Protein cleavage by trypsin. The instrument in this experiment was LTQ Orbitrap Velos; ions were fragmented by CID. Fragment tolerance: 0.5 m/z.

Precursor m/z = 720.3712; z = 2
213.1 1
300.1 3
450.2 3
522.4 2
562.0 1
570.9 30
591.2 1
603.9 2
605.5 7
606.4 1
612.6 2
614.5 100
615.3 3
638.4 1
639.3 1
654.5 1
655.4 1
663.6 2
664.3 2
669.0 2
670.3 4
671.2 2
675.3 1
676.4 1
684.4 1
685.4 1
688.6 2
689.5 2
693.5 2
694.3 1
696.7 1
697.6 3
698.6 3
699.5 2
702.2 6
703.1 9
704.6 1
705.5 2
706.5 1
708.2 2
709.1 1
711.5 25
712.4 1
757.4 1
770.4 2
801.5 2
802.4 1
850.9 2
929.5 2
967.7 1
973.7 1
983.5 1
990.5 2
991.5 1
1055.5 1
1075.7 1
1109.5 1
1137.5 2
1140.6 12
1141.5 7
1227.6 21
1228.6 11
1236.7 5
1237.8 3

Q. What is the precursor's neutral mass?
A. It is 1438.728 Da, since (m/z − 1.00728) × 2 gives that value.

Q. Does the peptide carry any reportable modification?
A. Modifications to report: none.

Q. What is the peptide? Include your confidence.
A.
#1 IVSPNQMGYFVGK (0.99)

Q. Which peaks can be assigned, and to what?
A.
mz,ion
450.2,y4
670.3,y6
801.5,y7
929.5,y8
1140.6,y10
570.9,y10(2+)
1227.6,y11
614.5,y11(2+)
300.1,b3
990.5,b9
1137.5,b10
1236.7,b11
711.5,precursor-H2O(2+)
671.2,y6+i
802.4,y7+i
991.5,b9+i
1141.5,y10+i
1228.6,y11+i
1237.8,b11+i

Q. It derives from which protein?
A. Ribonuclease R (rnr, Q185A2), residues 61 to 73.